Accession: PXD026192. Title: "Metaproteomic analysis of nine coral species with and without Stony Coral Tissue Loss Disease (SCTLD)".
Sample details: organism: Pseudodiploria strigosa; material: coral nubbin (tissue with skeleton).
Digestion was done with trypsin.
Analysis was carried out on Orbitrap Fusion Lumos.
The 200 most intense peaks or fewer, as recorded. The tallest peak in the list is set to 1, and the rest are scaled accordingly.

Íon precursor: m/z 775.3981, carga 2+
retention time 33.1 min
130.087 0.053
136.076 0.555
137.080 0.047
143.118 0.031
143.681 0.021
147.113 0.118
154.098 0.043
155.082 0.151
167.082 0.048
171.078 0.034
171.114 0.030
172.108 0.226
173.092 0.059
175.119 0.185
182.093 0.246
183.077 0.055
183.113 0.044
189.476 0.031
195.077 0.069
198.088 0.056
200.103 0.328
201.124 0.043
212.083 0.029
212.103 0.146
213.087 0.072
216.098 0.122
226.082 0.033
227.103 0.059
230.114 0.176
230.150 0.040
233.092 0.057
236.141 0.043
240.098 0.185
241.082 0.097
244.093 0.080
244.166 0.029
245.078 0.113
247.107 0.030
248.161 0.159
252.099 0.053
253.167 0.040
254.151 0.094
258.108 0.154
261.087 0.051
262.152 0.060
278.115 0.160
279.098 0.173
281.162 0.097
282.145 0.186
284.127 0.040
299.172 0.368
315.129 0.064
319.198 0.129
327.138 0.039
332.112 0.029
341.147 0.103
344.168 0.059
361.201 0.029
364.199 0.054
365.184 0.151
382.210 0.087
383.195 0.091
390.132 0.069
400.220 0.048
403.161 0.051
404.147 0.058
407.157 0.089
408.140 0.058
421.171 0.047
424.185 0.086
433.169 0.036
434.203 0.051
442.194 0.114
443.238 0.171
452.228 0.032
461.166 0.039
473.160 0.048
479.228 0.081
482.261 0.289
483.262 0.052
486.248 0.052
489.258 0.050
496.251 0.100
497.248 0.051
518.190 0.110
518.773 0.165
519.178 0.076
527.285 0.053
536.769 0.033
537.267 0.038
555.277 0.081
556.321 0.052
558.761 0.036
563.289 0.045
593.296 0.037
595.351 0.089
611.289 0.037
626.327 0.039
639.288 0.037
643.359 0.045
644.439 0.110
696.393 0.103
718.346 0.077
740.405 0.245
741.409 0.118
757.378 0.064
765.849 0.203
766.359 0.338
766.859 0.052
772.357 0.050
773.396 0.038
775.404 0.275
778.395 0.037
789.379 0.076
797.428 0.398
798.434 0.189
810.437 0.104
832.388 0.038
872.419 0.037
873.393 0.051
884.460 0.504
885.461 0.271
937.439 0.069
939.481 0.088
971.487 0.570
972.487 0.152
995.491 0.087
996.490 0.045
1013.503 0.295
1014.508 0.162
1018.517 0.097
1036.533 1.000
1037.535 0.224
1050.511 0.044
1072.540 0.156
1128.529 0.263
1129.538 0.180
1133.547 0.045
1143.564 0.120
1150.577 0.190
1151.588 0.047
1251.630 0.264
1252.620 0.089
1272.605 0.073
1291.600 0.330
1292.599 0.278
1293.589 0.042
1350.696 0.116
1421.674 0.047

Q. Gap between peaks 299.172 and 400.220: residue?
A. For a gap of 101.048, the match is threonine (T), with residue mass 101.048.

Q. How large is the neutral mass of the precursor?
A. Taking the proton mass 1.00728 off the m/z and then multiplying by 2 gives 1548.782 Da.

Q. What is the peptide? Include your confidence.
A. QAVTNPENTLYATK 0.99

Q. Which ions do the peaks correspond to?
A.
y9	1036.533
imm(Y)	136.076
b3	299.172
b2	200.103
y4	482.261
prec²⁺	775.404
y11	1251.630
b2-H2O	182.093
a2	172.108
y9+i	1037.535
y10	1150.577
b3-NH3	282.145
y9²⁺	518.773
y2	248.161
y3	319.198
y1	147.113
y12	1350.696
int(TNPE)	442.194
y7	810.437
int(NPE)	341.147
y6	696.393
b5-H2O	496.251
b3-H2O	281.162
y9-H2O	1018.517
b4-NH3	383.195
y5	595.351
y8	939.481
b4-H2O	382.210
int(PENTL)	555.277
int(PENTLY)	718.346
b9-H2O	937.439
b2-NH3	183.077
y1-NH3	130.087
y4+i	483.262
b4	400.220
imm(Y)+i	137.080
y10+i	1151.588
y10-NH3	1133.547
y2-H2O	230.150

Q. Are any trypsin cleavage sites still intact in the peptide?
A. Zero missed sites.

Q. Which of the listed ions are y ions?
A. y1, y2, y3, y4, y5, y6, y7, y8, y9, y10, y11 and y12.